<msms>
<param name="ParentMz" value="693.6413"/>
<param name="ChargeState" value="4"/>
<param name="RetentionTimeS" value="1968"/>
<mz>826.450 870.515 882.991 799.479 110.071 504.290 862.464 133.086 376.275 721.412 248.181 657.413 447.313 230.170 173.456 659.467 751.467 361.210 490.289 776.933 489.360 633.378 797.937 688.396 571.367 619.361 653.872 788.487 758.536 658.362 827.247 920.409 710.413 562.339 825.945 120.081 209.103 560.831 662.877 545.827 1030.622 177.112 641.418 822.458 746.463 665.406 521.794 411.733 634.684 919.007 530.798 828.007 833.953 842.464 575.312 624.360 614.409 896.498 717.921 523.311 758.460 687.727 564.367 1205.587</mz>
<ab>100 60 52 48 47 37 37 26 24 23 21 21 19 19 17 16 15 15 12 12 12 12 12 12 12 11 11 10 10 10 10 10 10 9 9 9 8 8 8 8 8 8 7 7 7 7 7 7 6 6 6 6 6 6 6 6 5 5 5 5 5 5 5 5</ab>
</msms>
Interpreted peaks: y1 376.275 | y2 523.311 | y3 624.360 | y4 721.412 | y4^2 361.210 | y5 822.458 | y5^2 411.733 | b4 614.409 | b5 751.467 | b8^2 545.827 | b9^2 619.361 | b10^2 662.877 | b12^2 776.933 | b13^2 833.953 | b14^2 862.464 | b15^2 919.007 | y4-64 657.413 | y5-64 758.460 | y7-18 1030.622 | b10-18^2 653.872 | b11-18^2 710.413 | imm. H 110.071 | imm. F 120.081 | whole tag 230.170
Potential peptides: {"[TMT6plex]-GITLHPELFSIDNGLLTPTM[Oxidation]K[TMT6plex]": "confident"}
Modified residues: a TMT 6/10/11-plex tag on the N-terminus, oxidation on M20 and a TMT 6/10/11-plex tag on K21; Monoisotopic mass: 2770.5345 Da; Bond coverage: 14 of 20; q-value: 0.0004; From protein: Long-chain-fatty-acid--CoA ligase 1 (ACSL1, P33121); Protein positions: 655-675; Organism: Homo sapiens; Order not fixed by the main ion series: G1-L4, P6-L8, I11-D12

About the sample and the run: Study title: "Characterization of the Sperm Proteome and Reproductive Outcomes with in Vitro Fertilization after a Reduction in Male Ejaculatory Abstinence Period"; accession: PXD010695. The specimen is from Homo sapiens. The sample: material: sperm from semen; clinical group: normal. Peptides were produced with trypsin as the protease. For these measurements the instrument was Orbitrap Fusion and fragmentation was done by HCD.